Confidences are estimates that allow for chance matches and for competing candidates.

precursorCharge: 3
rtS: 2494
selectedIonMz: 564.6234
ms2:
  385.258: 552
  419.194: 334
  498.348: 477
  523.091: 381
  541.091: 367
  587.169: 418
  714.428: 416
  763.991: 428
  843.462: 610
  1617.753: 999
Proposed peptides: {"SELDQYLEESLIPR": "90%"}
Formula: C74H118N18O27 | Mass error: +4.1 ppm | Explained intensity: 41% | Observed mass: 1690.848 Da | Order taken from the database: S1-L7, E9-S10, I12-R14
Peak assignments: 385.258 is y3, 498.348 is y4, 714.428 is y6, 843.462 is y7

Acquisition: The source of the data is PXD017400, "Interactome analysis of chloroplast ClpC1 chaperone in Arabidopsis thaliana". Taxonomy: Arabidopsis thaliana. Experimental condition: material: rosette leaf, StrepTactin affinity eluate. Protease used: trypsin. For these measurements the instrument was Q Exactive.